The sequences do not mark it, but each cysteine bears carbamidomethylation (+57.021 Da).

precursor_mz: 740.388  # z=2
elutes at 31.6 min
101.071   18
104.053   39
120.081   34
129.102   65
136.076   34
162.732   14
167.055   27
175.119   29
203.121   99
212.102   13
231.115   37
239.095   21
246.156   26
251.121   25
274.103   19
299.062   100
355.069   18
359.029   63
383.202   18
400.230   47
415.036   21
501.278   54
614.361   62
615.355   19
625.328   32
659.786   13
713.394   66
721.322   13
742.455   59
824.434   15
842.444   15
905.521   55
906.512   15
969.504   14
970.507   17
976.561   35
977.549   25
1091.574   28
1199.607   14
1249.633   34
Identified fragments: y1+ +R = 175.119 | y2+ +A = 246.156 | y4+ +PG = 400.230 | y5+ +T = 501.278 | y6+ +I = 614.361 | y7+ +K = 742.455 | y8+ +Y = 905.521 | y9+ +A = 976.561 | y10+ +D = 1091.574 | y12++ +SA = 625.328 | b2+ +MV = 231.115 | y4-NH3+ = 383.202 | a2+ = 203.121 | internal-SAD = 274.103 | imm M = 104.053 | imm Y = 136.076
Leading candidate: MVSADAYKITPGAR
Estimated probability: 99%
Runners-up: none in contention
Modified residues: none | Molecular formula: C64H106N18O20S | Theoretical neutral mass: 1478.7551 Da | Explained intensity: 50% | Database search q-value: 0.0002 | Organism: Homo sapiens | Order not shown by the fragments: M1-V2, S3-A4, P11-G12

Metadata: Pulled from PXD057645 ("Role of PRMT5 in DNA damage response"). Sample source (organism): Homo sapiens. Enzyme used for proteolysis: trypsin. How were the spectra acquired? On Orbitrap Exploris 240, using HCD.